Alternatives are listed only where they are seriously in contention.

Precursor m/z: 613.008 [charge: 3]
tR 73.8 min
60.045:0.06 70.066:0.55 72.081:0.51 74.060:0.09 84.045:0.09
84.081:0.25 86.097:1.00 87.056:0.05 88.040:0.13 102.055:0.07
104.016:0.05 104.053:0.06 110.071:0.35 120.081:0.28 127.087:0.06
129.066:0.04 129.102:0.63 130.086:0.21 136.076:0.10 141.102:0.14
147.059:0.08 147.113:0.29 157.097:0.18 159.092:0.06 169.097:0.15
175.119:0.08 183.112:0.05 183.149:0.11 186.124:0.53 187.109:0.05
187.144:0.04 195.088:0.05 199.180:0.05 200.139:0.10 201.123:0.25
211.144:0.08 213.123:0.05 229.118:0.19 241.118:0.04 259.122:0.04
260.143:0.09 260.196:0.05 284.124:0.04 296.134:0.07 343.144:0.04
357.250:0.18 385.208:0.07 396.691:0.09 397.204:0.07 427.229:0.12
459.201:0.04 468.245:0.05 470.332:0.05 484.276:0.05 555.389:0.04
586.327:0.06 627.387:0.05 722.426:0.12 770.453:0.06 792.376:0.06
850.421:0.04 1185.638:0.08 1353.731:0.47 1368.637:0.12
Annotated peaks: 70.066 = immonium P, 72.081 = immonium V, 74.060 = y1++, 84.045 = immonium E-H2O, 84.081 = immonium K-NH3, 86.097 = immonium L/I, 88.040 = immonium D, 102.055 = immonium E, 129.102 = a2, 130.086 = y1-NH3, 141.102 = int PA-CO, 147.113 = y1, 157.097 = b2, 169.097 = int PA, 186.124 = y2-H2O, 187.109 = y2-NH3, 201.123 = int LD-CO, 229.118 = int LD, 284.124 = int PEG, 343.144 = int PAC[Propionamide], 385.208 = b4, 484.276 = b5, 586.327 = y5, 770.453 = y7, 1185.638 = y10, 1353.731 = y12
First choice: GVLDVPAC[Propionamide]QIAIRPEGK, strong, 90%
Molecular formula: C80H137N23O24S | Intensity explained: 66% | Bonds covered: 7 of 16 | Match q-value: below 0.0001 | Protein: 1-phosphatidylinositol 4,5-bisphosphate phosphodiesterase gamma-1 (PLCG1, P19174) | Protein's organism: Homo sapiens | Order taken from the database: G1-V2, L3-D4, P6-A7, C8-I10, A11-I12, R13-G16

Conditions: Derived from Homo sapiens. Experimental condition: strain: SH-SY5Y; material: cell lysate tryptic digest (pooled, untreated cells); treatment: none (unconverted control digest); dose: none. Protease: trypsin. Instrument of acquisition: Q Exactive.